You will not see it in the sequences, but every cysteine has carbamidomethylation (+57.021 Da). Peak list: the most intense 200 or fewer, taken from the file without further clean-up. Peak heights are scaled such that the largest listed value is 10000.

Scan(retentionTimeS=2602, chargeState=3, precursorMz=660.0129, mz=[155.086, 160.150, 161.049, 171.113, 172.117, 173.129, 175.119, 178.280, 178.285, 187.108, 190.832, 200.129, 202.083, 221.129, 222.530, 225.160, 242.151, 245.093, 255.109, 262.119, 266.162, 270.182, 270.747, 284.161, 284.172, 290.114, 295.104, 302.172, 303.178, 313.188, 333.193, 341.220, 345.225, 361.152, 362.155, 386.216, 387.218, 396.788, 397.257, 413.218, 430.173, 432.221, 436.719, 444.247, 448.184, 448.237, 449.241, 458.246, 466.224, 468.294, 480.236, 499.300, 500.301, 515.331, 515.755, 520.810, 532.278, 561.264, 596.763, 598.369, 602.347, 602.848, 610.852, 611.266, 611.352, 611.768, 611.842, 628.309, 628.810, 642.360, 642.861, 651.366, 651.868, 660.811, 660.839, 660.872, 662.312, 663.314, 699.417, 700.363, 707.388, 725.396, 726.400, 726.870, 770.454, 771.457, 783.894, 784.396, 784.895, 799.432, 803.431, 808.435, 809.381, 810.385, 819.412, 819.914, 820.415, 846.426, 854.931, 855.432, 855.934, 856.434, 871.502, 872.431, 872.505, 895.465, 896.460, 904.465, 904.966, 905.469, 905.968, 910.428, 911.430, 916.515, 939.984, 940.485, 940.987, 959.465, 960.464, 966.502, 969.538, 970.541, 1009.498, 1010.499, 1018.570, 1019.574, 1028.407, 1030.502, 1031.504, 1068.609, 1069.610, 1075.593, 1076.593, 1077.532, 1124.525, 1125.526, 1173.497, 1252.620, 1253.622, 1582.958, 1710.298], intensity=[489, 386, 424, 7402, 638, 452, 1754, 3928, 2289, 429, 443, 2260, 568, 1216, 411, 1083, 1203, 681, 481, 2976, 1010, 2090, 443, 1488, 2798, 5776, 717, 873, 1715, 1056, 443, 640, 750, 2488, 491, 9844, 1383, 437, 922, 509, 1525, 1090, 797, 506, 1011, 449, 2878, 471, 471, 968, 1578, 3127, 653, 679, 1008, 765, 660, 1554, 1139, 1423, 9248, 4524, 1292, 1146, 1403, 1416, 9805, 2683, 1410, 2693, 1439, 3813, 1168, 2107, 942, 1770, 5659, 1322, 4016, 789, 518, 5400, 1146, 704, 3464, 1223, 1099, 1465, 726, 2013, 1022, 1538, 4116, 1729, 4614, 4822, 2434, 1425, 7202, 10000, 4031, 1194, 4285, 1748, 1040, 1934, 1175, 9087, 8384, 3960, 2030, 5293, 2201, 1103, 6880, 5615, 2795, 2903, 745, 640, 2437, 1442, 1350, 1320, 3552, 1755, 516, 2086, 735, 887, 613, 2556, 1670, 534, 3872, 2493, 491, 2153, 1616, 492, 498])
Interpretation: VAVAANSLKN[Deamidated]VTFTEEQR [99%]
Explained intensity: 46% | Backbone bonds with an ion: 16 of 17
What each peak is:
* 175.119 = y1
* 303.178 = y2
* 432.221 = y3
* 561.264 = y4
* 662.312 = y5
* 809.381 = y6
* 910.428 = y7
* 1009.498 = y8
* 1124.525 = y9
* 1252.620 = y10
* 726.870 = y12^2
* 783.894 = y13^2
* 819.412 = y14^2
* 854.931 = y15^2
* 904.465 = y16^2
* 939.984 = y17^2
* 171.113 = b2
* 270.182 = b3
* 341.220 = b4
* 969.538 = b10
* 1068.609 = b11
* 895.465 = y16-H2O^2
* 242.151 = internal AVA
* 313.188 = internal AVAA
* 444.247 = internal SLKN[Deamidated]
* 449.241 = internal VTFT
* 172.117 = b2+i
* 663.314 = y5+i
* 784.396 = y13^2+i
* 784.895 = y13^2+2i
* 810.385 = y6+i
* 819.914 = y14^2+i
* 820.415 = y14^2+2i
* 855.432 = y15^2+i
* 855.934 = y15^2+2i
* 856.434 = y15^2+3i
* 904.966 = y16^2+i
* 905.469 = y16^2+2i
* 905.968 = y16^2+3i
* 911.430 = y7+i
* 940.485 = y17^2+i
* 940.987 = y17^2+2i
* 970.541 = b10+i
* 1010.499 = y8+i
* 1069.610 = b11+i
* 1125.526 = y9+i
* 1253.622 = y10+i

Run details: Experimental condition: organism: Bacillus subtilis; material: purified RNA polymerase complex; genotype: RNAP from helD and rpoE (delta) deletion strain; treatment: delta added; extract: SEC-enriched crosslinked peptides; fraction: SEC fraction 10. The protease used was trypsin. The measurements were made on Orbitrap Fusion Lumos.